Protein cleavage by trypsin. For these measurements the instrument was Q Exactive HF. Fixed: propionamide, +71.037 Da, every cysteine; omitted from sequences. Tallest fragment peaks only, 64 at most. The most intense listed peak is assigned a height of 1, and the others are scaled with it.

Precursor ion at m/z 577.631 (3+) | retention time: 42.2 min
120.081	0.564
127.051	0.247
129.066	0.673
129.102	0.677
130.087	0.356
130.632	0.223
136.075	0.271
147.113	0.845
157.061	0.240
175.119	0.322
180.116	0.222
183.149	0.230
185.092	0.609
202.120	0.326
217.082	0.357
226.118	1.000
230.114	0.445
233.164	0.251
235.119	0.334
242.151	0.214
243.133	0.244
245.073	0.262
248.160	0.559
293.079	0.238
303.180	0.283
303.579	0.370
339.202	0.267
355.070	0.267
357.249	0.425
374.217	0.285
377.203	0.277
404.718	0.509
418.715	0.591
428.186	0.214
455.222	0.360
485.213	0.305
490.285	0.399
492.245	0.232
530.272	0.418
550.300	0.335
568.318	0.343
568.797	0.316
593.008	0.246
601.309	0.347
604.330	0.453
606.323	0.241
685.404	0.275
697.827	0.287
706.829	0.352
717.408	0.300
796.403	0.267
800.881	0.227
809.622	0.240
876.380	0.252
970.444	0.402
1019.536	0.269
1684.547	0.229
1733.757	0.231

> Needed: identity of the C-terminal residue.
Lysine, written K.

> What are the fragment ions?
129.102 = y1-H2O; 130.087 = y1-NH3; 147.113 = y1; 202.120 = a2; 230.114 = b2; 248.160 = y2; 339.202 = internal PQI; 377.203 = y3; 455.222 = b4; 490.285 = y4; 550.300 = b5-H2O; 568.318 = b5; 604.330 = y5; 717.408 = y6

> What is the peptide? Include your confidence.
QTPQIQGNM[+15.9949]INLETK
Estimated probability: 99%
Other contenders: nothing close

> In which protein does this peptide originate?
Solute carrier family 15 member 2 (SLC15A2, A0AAA9TAB7), residues 711 to 725.

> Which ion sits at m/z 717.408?
It is y6 at m/z 717.408: the last 6 residues (INLETK), charge 1+.

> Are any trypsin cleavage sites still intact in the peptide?
There are none.

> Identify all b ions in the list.
b2, b4 and b5.